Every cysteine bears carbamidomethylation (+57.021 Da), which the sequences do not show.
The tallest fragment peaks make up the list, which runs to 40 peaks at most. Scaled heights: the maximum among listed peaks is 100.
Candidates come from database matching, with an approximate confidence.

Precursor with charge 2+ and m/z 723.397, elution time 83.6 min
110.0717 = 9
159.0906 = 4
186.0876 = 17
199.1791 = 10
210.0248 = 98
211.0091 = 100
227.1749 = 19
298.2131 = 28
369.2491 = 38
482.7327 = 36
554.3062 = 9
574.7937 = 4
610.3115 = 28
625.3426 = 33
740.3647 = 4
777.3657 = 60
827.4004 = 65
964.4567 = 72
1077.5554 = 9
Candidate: LLAALHSDAPQGPR, probability 0.99
Theoretical neutral mass: 1444.7787 Da
Share of listed intensity explained: 58%
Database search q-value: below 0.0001
Protein's organism: Pseudomonas putida
Measured neutral mass: 1444.779 Da
Peak assignments: {"964.4567": "y9", "827.4004": "y8", "369.2491": "b4", "482.7327": "y9²⁺", "625.3426": "y6", "298.2131": "b3", "610.3115": "y12²⁺", "227.1749": "b2", "186.0876": "internal-QG", "199.1791": "a2", "110.0717": "imm H", "554.3062": "y5", "740.3647": "y7", "574.7937": "y11²⁺"}

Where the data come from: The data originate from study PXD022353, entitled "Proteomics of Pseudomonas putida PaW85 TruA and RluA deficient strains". Sample from Pseudomonas putida KT2440. The sample: strain: PaW85 (KT2440 isogenic); material: whole cells; genotype: rluA deletion; medium: M9 glucose + casamino acids; time: mid-log phase. Enzymatic digestion was performed using trypsin. Which instrument? LTQ Orbitrap XL.